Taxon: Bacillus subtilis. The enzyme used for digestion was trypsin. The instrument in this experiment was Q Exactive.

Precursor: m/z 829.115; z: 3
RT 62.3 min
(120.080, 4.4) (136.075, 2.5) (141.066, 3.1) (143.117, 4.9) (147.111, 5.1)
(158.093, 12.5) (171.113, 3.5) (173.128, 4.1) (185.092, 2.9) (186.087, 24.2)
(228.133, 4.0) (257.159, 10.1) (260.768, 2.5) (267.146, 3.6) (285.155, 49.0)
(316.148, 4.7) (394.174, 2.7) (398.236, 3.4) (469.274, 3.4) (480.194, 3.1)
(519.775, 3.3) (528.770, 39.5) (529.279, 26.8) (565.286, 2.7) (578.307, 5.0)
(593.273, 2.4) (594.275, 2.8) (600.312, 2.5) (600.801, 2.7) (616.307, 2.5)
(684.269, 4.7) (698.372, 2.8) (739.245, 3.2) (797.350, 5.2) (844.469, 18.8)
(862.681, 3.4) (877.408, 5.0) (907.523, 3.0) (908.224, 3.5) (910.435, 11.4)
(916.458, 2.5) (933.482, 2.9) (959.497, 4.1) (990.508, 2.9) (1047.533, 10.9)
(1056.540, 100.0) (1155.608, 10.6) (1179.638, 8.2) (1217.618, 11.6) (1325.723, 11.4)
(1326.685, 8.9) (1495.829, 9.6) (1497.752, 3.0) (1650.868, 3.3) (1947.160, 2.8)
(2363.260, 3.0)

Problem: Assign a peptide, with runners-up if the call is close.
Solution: NAVLAM(+15.99)NFIGIGLVPDGGGHYLLK [firm]

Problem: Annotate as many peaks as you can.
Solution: 147.111: y(1) | 844.469: y(8) | 959.497: y(9) | 1056.540: y(10) | 528.770: y(10) 2+ | 1155.608: y(11) | 578.307: y(11) 2+ | 1325.723: y(13) | 1495.829: y(15) | 186.087: b(2) | 285.155: b(3) | 398.236: b(4) | 469.274: b(5) | 616.307: b(6) | 877.408: b(8) | 990.508: b(9) | 1047.533: b(10) | 1217.618: b(12) | 519.775: y(10)-H2O 2+ | 267.146: b(3)-H2O | 158.093: a(2) | 257.159: a(3) | 143.117: int AV-CO | 171.113: int AV | 228.133: int GIG | 120.080: F immonium | 136.075: Y immonium

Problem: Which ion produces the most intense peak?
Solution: m/z 1056.540 corresponds to y(10), i.e. the last 10 residues (PDGGGHYLLK), charge 1+.

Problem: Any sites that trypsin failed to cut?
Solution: There are none.

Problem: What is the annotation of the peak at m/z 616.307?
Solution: Peak m/z 616.307 -> b(6): the first 6 residues (NAVLAM), charge 1+.

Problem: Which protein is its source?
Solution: Putative enoyl-CoA hydratase/isomerase YhaR (yhaR, O07533), residues 124 to 147.